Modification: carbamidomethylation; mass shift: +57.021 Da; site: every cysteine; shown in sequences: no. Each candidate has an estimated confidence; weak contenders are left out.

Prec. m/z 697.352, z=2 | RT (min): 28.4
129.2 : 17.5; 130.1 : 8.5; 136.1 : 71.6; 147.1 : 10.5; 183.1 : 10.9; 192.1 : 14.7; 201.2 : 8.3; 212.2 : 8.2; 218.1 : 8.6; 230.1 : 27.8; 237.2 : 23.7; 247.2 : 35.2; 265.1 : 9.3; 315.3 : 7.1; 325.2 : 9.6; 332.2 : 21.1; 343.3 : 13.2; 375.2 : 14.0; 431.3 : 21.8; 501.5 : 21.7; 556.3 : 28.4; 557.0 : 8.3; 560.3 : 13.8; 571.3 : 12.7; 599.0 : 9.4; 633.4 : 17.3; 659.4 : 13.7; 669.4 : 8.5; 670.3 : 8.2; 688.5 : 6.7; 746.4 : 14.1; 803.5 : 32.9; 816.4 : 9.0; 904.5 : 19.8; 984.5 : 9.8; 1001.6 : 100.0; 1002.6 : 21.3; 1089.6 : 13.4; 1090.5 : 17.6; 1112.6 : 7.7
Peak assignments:
y1 147.1
y2 218.1
y3 332.2
y4 431.3
y5 560.3
y6 659.4
y7 746.4
y8 803.5
y9 904.5
y10 1001.6
y10^2 501.5
b2 265.1
y1-H2O 129.2
y2-NH3 201.2
y3-NH3 315.3
y10-NH3 984.5
y11-NH3 1112.6
b2-H2O 247.2
b3-H2O 375.2
b8-H2O 816.4
a2 237.2
p-H2O^2 688.5
y10 13C 1002.6
Candidate: YTQPTGSVEVNAK
Certainty: confident
Formula: C60H96N16O22 | Calculated monoisotopic mass: 1392.6885 Da | Explained intensity: 61% | Bond coverage: 11 of 12 | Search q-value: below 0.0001 | Protein's organism: Mycolicibacterium smegmatis | Observed mass: 1392.689 Da

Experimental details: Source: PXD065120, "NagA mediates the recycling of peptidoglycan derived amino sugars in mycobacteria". Taxon: Mycolicibacterium smegmatis. Sample details: material: whole cells; medium: Middlebrook 7H9; time: mid-exponential phase (OD600 0.8); genotype: nagA deletion mutant. The protease here was trypsin. Acquisition was done on Orbitrap Fusion. Expect fragment mass errors of up to 0.5 m/z.